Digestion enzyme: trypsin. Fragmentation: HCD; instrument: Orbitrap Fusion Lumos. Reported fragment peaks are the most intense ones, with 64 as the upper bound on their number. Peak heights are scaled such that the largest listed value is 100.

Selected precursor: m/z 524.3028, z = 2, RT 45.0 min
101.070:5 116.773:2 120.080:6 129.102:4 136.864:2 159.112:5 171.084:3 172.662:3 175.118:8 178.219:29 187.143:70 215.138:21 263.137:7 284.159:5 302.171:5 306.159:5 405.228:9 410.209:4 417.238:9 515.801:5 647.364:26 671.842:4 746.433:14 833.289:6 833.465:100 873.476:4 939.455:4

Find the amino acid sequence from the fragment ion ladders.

Neutral mass 1046.591 Da (precursor m/z 524.3028, 2+).

Reading the y ions from the C-terminus, with water plus a proton (19.018) as the start:
y1 175.118: +156.100 = R
y2 306.159: +131.041 = M
y3 405.228: +99.069 = V
y 647.364: +242.136 = tentatively E + L/I, or K + N, order unknown
y 746.433: +99.069 = V
y 833.465: +87.032 = S
From the last y ion to the intact peptide (MH+): 214.13 = tentatively L/I + T, order unknown

Series: b; read from: N-terminus; start: a proton (1.007):
b2 215.138: +214.131 = tentatively L/I + T, order unknown
b3 302.171: +87.033 = S

The steps fix [gap 214.131]SV[gap 242.136]VMR, where a mass stands for residues that they leave open.

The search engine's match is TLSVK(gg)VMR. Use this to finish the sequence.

- TL: calculated 214.132, observed 214.131
- K(gg): calculated 242.138, observed 242.136
The peptide's calculated mass is 1046.591 Da.

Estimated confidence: secure
Annotated peaks: 175.12: y1; 306.16: y2; 405.23: y3; 647.36: y4; 746.43: y5; 833.47: y6; 417.24: y6 2+; 215.14: b2; 302.17: b3; 284.16: b3-H2O; 187.14: a2